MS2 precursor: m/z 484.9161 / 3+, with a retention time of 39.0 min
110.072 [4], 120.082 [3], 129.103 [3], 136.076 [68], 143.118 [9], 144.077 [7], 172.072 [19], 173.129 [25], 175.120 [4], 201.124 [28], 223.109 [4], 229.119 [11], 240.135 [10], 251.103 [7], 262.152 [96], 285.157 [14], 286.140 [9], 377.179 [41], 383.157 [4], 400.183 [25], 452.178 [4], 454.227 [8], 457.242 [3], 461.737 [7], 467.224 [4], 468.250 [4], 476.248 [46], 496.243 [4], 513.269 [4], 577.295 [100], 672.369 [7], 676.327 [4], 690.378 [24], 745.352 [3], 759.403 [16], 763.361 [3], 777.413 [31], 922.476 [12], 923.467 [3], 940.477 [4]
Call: NGIDIYSLTVDSR
P(correct): 0.99
Precursor mass error: +0.6 ppm; Share of listed intensity explained: 90%; Bond coverage: 11 of 12; Source protein: Inter-alpha-trypsin inhibitor heavy chain H4 (ITIH4, Q14624); Protein's organism: Homo sapiens
Matched peaks: 136.076: imm. Y, 144.077: a2, 172.072: b2, 173.129: internal-SL-28, 175.120: y1, 201.124: internal-SL, 223.109: internal-YS-28, 229.119: internal-ID, 251.103: internal-YS, 262.152: y2, 285.157: b3, 286.140: internal-GID, 377.179: y3, 383.157: b4-17, 400.183: b4, 461.737: y8-18^2+, 476.248: y4, 496.243: b5-17, 513.269: b5, 577.295: y5, 672.369: y6-18, 676.327: b6, 690.378: y6, 745.352: b7-18, 759.403: y7-18, 763.361: b7, 777.413: y7, 940.477: y8

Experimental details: The biological material was derived from Homo sapiens. Sample details: material: saliva; clinical group: healthy. Digestion protease: trypsin. Ion dissociation was performed by HCD.